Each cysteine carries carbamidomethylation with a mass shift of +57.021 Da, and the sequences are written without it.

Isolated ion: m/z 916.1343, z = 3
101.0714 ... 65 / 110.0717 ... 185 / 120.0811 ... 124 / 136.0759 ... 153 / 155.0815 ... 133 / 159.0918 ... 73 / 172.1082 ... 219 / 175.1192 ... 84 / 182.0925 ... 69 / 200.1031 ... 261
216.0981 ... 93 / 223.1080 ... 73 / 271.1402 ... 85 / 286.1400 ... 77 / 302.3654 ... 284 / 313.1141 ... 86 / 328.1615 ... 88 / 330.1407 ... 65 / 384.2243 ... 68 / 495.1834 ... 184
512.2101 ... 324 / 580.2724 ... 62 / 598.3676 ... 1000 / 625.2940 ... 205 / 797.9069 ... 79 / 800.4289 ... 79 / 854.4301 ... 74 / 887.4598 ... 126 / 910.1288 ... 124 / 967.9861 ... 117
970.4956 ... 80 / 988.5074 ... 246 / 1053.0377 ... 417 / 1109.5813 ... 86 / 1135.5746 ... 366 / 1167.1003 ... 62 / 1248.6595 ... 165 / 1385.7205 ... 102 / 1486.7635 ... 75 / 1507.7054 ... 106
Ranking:
1. QATNNIGLDIGYTHLFTSSDPVINR (prob. 99%)
PTMs: none
Cleavages seen: 13 of 24
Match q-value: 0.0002
Observed mass: 2745.381 Da
Assignments:
- a(1), 101.0714
- imm H, 110.0717
- imm F, 120.0811
- imm Y, 136.0759
- a(2), 172.1082
- y(1), 175.1192
- b(2)-H2O, 182.0925
- b(2), 200.1031
- internal TN, 216.0981
- internal GLD, 286.1400
- internal TNN, 330.1407
- b(5)-NH3, 512.2101
- y(5), 598.3676
- b(6)-NH3, 625.2940
- y(7), 800.4289
- y(8), 887.4598
- precursor-H2O+++, 910.1288
- y(17)++, 967.9861
- y(9)-H2O, 970.4956
- y(9), 988.5074
- y(19)++, 1053.0377
- y(20)++, 1109.5813
- y(10), 1135.5746
- y(11), 1248.6595
- y(12), 1385.7205
- y(13), 1486.7635

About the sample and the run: Biological source: Legionella pneumophila. Protein digestion was performed with trypsin. Acquired on Q Exactive with HCD.